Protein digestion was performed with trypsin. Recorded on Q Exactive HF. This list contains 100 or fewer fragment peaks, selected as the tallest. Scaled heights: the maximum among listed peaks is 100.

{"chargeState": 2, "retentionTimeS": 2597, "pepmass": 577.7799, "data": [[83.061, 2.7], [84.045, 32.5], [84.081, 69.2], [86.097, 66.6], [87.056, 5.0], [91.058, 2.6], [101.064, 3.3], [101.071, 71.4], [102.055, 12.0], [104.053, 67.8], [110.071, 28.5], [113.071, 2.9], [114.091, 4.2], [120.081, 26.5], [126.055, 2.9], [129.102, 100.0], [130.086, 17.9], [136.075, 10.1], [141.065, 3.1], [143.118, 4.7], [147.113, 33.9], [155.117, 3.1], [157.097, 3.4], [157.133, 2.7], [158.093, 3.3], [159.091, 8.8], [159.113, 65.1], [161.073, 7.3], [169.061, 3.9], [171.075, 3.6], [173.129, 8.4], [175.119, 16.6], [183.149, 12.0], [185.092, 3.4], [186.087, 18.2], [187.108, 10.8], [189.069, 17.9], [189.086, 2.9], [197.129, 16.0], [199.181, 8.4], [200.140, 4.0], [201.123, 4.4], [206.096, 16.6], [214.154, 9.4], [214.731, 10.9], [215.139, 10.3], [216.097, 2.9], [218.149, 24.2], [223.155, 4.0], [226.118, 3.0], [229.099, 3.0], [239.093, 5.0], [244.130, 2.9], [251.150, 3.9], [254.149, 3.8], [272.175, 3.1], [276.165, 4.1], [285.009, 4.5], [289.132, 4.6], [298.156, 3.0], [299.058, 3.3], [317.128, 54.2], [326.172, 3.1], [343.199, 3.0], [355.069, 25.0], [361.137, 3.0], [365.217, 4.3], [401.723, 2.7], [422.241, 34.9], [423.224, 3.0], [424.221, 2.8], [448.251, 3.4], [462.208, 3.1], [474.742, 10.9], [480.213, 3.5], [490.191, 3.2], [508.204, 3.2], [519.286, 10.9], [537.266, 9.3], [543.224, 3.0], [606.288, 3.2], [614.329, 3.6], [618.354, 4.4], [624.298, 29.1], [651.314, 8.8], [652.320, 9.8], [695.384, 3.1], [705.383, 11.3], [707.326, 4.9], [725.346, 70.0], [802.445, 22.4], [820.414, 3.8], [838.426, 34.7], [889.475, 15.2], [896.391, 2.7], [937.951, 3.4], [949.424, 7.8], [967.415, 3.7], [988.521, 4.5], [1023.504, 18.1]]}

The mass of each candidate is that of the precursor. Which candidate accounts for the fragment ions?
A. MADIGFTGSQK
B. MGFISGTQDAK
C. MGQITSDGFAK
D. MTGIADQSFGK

(C)

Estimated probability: 0.99
Peak annotations: y1-H2O = 129.102, imm Q = 101.071, y7 = 725.346, imm K-NH3 = 84.081, imm M = 104.053, imm L/I = 86.097, b3 = 317.128, y4 = 422.241, y8 = 838.426, y1 = 147.113, imm Q-NH3 = 84.045, y6 = 624.298, imm F = 120.081, y2 = 218.149, int(GQ) = 186.087, y10 = 1023.504, y1-NH3 = 130.086, b2 = 189.069, int(IT-H2O) = 197.129, y9-H2O++ = 474.742, int(IT) = 215.139, y5 = 537.266, a2 = 161.073, a3 = 289.132, y2-NH3 = 201.123, y3 = 365.217, y2-H2O = 200.140, y8-H2O = 820.414, int(TS-H2O) = 171.075, int(GQ-CO) = 158.093, y6-H2O = 606.288, int(TSDG) = 361.137, int(QIT) = 343.199, int(TS) = 189.086